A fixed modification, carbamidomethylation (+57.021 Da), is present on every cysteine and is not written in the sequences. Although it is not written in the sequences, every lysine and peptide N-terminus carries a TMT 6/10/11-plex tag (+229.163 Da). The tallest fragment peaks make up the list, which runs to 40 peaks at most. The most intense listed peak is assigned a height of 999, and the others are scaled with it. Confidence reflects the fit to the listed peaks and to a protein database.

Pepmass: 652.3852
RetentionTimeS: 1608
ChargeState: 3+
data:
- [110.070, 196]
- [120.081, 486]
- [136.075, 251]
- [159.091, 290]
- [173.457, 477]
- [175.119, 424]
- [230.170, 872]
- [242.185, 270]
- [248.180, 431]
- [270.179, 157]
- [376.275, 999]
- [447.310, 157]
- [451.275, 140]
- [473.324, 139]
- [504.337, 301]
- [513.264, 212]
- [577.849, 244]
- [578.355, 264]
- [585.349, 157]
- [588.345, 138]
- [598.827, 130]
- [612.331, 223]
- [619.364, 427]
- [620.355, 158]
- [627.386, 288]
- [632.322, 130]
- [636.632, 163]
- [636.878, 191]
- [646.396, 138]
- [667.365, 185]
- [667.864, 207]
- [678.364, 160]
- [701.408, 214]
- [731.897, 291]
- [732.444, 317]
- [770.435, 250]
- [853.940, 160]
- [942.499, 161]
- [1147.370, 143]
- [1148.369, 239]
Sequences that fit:
  AAAAAANVAANAALQAK	high, 90%
Matched intensity: 23%
Bonds covered: 4 of 16
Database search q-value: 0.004
Peak identities:
mz,ion
376.275,y1
230.170,cleaved tag
770.435,b7
447.310,y2
585.349,b5

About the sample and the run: This one is from Arabidopsis thaliana. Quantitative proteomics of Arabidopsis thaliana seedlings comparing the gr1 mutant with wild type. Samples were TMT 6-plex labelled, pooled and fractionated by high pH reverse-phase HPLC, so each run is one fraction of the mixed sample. The sample: material: seedling. The digest was prepared with trypsin. Instrument and fragmentation method: Q Exactive, HCD.